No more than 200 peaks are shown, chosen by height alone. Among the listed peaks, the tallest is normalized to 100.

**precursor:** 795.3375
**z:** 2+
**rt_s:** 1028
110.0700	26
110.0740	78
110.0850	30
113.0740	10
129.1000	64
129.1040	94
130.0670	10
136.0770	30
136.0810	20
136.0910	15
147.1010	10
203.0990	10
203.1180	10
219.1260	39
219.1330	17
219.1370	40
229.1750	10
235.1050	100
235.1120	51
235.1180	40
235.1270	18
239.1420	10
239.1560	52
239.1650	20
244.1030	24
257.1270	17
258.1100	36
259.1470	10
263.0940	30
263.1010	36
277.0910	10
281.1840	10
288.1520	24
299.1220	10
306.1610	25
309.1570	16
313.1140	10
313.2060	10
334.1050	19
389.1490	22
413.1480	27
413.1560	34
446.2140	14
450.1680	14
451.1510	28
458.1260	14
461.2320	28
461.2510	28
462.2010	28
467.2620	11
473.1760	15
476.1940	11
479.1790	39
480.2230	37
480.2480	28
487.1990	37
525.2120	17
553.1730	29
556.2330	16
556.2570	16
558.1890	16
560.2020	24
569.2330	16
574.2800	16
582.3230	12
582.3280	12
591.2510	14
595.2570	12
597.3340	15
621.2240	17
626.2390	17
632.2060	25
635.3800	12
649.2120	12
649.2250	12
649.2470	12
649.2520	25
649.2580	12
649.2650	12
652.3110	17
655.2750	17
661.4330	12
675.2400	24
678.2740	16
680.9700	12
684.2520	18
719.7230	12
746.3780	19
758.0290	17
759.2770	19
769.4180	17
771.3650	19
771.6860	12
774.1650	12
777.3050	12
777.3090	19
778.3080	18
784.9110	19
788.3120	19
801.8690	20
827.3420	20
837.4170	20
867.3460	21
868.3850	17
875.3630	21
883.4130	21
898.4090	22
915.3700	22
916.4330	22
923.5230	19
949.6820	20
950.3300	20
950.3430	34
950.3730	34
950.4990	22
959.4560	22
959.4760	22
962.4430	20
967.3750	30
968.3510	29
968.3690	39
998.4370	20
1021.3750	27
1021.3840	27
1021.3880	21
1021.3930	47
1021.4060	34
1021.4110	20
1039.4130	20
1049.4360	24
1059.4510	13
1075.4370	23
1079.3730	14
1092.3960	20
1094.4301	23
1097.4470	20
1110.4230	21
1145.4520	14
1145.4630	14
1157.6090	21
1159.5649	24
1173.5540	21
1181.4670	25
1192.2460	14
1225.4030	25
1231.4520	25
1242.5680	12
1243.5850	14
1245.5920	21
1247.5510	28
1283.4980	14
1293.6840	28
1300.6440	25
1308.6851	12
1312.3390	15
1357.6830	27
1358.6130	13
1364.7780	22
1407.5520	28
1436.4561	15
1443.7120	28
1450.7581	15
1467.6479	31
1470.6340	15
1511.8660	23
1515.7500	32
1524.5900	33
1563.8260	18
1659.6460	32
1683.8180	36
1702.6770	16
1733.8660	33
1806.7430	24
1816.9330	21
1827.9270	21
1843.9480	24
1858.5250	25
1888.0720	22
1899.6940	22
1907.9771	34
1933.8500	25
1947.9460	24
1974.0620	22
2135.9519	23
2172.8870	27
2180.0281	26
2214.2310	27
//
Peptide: DFEQEM(ox)ATAASSSSL
Posterior probability: 0.99
Formula: C64H100N16O29S; Theoretical neutral mass: 1588.6563 Da; Explained intensity: 11%; Backbone bonds with an ion: 7 of 14; Observed mass: 1588.660 Da; Stretches of unproven order: D1-F2, E3-E5, M6-T8, S14-L15
Ions assigned: 235.1050 a2 | 1021.3930 b9-H2O | 219.1370 y2 | 968.3690 b8 | 480.2230 y5 | 263.1010 b2 | 950.3430 b8-H2O | 649.2520 b5 | 306.1610 y3 | 288.1520 y3-H2O | 1110.4230 b10 | 1039.4130 b9

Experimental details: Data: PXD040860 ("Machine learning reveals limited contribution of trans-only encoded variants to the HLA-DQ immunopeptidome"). The material is from Homo sapiens. Sample details: run type: fraction series; strain: IHW09090; material: HLA-homozygous B lymphoblastoid cells; medium: RPMI with 15% fetal bovine serum and sodium pyruvate; extract: HLA-DQ-bound peptides (SPVL3 antibody affinity eluate); fraction: RP-HPLC fraction 23. No protease digestion was performed before the peptides were measured. For these measurements the instrument was TripleTOF 5600.